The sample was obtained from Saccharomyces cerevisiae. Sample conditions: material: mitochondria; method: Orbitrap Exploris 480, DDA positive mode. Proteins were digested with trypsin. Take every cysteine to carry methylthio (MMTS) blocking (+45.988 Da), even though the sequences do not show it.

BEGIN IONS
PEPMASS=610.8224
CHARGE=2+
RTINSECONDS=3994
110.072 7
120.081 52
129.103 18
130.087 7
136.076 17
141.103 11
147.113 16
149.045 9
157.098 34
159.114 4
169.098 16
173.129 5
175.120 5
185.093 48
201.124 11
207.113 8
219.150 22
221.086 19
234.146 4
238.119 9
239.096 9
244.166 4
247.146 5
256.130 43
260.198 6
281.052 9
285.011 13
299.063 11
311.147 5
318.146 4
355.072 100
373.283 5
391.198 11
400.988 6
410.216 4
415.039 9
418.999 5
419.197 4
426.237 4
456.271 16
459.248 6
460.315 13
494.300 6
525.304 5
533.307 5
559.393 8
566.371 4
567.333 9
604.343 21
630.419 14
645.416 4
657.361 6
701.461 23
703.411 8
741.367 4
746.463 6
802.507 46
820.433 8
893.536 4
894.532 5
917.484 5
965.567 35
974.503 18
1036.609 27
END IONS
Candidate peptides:
1. VFGPYYFISK, 95%
Chemical formula: C63H85N11O14
Precursor error: +2.0 ppm
Share of listed intensity explained: 21%
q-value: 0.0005
Organism: Saccharomyces cerevisiae
Observed mass: 1219.630 Da
Peak assignments:
  120.081 imm F
  219.150 a2
  129.103 y1-H2O
  974.503 y8
  136.076 imm Y
  147.113 y1
  820.433 y6
  130.087 y1-NH3
  657.361 y5
  494.300 y4
  459.248 y7++
  247.146 b2
  917.484 y7
  234.146 y2